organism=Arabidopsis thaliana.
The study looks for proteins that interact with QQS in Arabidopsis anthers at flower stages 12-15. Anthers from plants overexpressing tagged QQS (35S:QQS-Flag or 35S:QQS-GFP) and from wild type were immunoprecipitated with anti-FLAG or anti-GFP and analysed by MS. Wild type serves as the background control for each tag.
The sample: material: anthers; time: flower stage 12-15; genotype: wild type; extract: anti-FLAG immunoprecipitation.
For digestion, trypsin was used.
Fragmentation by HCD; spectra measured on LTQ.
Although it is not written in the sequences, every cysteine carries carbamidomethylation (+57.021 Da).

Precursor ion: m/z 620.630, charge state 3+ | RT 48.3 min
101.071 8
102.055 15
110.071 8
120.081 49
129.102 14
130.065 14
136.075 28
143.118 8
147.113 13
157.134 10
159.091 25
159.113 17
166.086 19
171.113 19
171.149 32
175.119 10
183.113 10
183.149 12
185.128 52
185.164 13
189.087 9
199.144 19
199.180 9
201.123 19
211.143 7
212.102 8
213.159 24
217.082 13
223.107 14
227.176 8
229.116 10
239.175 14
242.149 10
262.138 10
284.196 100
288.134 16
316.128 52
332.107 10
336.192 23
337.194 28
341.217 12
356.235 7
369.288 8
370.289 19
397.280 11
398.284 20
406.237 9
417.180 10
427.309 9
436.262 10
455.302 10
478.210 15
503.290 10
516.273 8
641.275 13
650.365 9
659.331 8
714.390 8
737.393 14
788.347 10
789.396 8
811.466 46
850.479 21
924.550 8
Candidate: VVIGMDVAASEFYSEDK
Reliability: good, 90%
Explained intensity: 21% | Bonds covered: 7 of 16 | Neutral mass: 1858.868 Da
Assignments: 102.06 is immonium E, 120.08 is immonium F, 129.10 is y1-H2O+, 136.08 is immonium Y, 147.11 is y1+, 171.15 is a2+, 199.14 is b2+, 262.14 is y2+, 478.21 is y4+, 641.28 is y5+, 714.39 is b7+, 788.35 is y6+